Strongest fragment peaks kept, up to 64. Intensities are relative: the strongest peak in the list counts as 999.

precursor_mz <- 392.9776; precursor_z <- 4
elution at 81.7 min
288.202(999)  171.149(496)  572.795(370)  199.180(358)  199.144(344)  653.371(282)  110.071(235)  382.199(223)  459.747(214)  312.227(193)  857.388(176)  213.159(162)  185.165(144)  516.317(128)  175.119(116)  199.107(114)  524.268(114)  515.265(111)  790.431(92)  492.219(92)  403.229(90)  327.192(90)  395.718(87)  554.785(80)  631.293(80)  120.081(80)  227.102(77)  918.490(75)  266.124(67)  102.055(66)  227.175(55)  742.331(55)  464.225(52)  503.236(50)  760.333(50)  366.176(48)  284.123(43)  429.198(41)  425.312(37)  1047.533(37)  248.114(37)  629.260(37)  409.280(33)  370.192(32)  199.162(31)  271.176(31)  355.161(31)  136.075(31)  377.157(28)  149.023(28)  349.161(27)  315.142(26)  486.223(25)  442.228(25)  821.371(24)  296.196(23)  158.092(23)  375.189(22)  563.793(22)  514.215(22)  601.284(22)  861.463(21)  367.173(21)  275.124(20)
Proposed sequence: VVLIPEGAHHIDLR (confidence 99%)
Modifications: none; Theoretical neutral mass: 1567.8835 Da; Intensity explained: 84%; Bond coverage: 12 of 13; From protein: Lysosomal Pro-X carboxypeptidase (5579822, Q179R9); Taxon: Aedes aegypti; Observed mass: 1567.881 Da; Stretches of unproven order: none
Identified fragments: y2 288.20, a2 171.15, y10^2 572.80, int(LI-CO) 199.18, b2 199.14, y5 653.37, imm H 110.07, y10^3 382.20, y8^2 459.75, b3 312.23, int(VL) 213.16, int(VL-CO) 185.17, y4 516.32, y1 175.12, int(PE-CO) 199.11, y9^2 524.27, y9-H2O^2 515.27, y6 790.43, int(PEGAH) 492.22, y3 403.23, y5^2 327.19, y6^2 395.72, int(PE) 227.10, y8 918.49, int(GAH) 266.12, imm E 102.06, int(LI) 227.18, int(HHID) 503.24, int(HID) 366.18, int(PEG) 284.12, b4 425.31, y9 1047.53, y2-NH3 271.18, int(PEGA) 355.16, y1-NH3 158.09, y10-H2O^2 563.79, y7 861.46, int(HH) 275.12

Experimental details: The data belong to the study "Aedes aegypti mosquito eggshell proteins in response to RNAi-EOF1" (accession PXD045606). Sample species: Aedes aegypti aegypti. Experimental condition: material: eggshell from mature ovarian follicles; extract: 6 M guanidine hydrochloride extraction, gel band; time: 4 days after blood meal. Proteins were cut into peptides with trypsin. Instrument used: Q Exactive Plus.